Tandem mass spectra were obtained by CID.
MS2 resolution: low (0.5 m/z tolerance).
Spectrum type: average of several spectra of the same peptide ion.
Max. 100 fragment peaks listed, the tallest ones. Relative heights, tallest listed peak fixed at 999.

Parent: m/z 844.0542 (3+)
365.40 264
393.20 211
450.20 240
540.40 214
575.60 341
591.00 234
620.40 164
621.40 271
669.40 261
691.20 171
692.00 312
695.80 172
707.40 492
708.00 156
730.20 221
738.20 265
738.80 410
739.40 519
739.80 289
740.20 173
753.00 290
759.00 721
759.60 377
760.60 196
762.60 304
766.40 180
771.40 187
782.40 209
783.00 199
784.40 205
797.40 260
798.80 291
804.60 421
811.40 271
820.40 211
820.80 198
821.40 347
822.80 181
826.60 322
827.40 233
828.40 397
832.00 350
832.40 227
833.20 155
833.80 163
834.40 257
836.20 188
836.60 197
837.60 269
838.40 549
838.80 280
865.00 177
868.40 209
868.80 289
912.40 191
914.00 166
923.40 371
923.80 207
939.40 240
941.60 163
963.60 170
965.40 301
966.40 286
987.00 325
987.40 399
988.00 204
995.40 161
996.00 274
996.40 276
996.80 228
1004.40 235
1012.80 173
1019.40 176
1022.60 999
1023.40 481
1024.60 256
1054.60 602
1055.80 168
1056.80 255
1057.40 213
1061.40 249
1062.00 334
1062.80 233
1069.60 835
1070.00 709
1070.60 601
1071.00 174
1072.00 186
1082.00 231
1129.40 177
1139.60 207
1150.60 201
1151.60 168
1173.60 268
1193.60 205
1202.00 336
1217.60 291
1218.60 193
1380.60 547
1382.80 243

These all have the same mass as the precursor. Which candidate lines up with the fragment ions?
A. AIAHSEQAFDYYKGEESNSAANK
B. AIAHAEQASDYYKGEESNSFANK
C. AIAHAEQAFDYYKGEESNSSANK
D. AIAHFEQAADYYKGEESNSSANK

D, sequence AIAHFEQAADYYKGEESNSSANK. b and y ions that find a matching peak: 8 for A, 6 for B, 20 for C and 26 for D.

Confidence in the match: firm, 99%
Ions assigned: 1022.60 -> y10, 1069.60 -> y19^2, 1054.60 -> b10, 838.40 -> precursor-18^3, 1380.60 -> b12, 707.40 -> y7, 1023.40 -> y10 M+1, 738.80 -> y13^2, 832.00 -> y15^2, 575.60 -> y11^2, 965.40 -> y9, 1217.60 -> b11, 996.00 -> y18^2, 1173.60 -> y21^2, 669.40 -> b6, 797.40 -> b7, 1056.80 -> b19^2, 939.40 -> b9, 540.40 -> b5, 393.20 -> b4, 868.40 -> b8, 1150.60 -> y11, 836.60 -> y8, 1218.60 -> b11 M+1, 912.40 -> b16^2, 691.20 -> b12^2, 1151.60 -> y11 M+1, 620.40 -> y6